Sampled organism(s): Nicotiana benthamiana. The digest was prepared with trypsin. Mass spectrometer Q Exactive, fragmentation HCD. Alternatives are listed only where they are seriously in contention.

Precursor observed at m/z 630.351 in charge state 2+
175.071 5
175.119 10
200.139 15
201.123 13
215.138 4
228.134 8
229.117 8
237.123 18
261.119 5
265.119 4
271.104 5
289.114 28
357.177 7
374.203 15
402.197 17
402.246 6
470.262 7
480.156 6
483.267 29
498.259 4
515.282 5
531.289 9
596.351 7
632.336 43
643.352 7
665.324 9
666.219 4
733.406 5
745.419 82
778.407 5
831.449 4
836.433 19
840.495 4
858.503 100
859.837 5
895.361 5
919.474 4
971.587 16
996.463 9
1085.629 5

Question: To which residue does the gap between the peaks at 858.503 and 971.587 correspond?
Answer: The match is leucine or isoleucine (L/I): gap 113.084, residue mass 113.084.

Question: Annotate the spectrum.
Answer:
- 175.119: y1 +R
- 402.246: y3 +NL
- 531.289: y4 +E
- 632.336: y5 +T
- 745.419: y6 +L
- 858.503: y7 +L
- 971.587: y8 +I
- 1085.629: y9 +N
- 175.071: b2 +SS
- 289.114: b3 +N
- 402.197: b4 +I
- 515.282: b5 +L
- 840.495: y7-18
- 271.104: b3-18
- 498.259: b5-17
- 261.119: a3
- 374.203: a4
- 200.139: NI-28 internal
- 215.138: LT internal
- 228.134: NI internal
- 357.177: ENL internal

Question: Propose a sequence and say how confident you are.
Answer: SSNILLTENLR - very high, 99%

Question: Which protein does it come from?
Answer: non-specific serine/threonine protein kinase (LOC104248429, A0A1U7YIN4, Nicotiana sylvestris), residues 266 to 276; number of other genes with the same peptide: 1.